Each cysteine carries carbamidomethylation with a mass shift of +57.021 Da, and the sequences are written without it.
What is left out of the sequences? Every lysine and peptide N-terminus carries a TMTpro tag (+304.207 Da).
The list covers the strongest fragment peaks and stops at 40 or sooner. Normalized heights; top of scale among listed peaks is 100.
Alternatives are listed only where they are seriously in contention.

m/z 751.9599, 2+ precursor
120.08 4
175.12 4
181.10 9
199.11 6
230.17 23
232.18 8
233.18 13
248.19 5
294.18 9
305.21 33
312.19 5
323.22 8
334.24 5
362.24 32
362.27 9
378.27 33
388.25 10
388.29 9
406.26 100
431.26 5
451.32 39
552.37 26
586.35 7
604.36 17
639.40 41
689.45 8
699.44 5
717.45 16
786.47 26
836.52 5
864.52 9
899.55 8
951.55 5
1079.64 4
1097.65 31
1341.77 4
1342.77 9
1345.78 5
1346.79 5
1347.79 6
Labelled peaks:
- 451.32: y1 +K
- 552.37: y2 +T
- 639.40: y3 +S
- 786.47: y4 +F
- 899.55: y5 +L
- 1097.65: y7 +PT
- 406.26: b1 +T
- 604.36: b3 +PT
- 717.45: b4 +L
- 864.52: b5 +F
- 951.55: b6 +S
- 1079.64: y7-H2O
- 586.35: b3-H2O
- 699.44: b4-H2O
- 378.27: a1
- 689.45: a4
- 836.52: a5
- 181.10: internal PT-H2O
- 199.11: internal PT
- 294.18: internal PTL-H2O
- 312.19: internal PTL
- 120.08: immonium F
- 305.21: intact tag
Likeliest peptide: TPTLFSTK (0.99)
Mods: only the fixed ones; Calculated mass: 1501.9001 Da; Precursor error: +3.4 ppm; Share of listed intensity explained: 73%; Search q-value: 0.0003

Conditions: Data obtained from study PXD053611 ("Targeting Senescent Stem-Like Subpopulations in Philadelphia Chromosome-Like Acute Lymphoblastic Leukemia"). Sample origin: Mus musculus. Sample conditions: run type: fraction series; material: leukemia cells from xenograft; health: CRLF2-rearranged Ph-like B-cell acute lymphoblastic leukemia; treatment: ruxolitinib in vivo; extract: TiO2 phosphopeptide enrichment; mixed channels: ruxolitinib 0, 3, 7, 28, 56 days in two xenograft models; fraction: 20. Proteolysis: trypsin. Instrument: Q Exactive HF; fragmentation: HCD.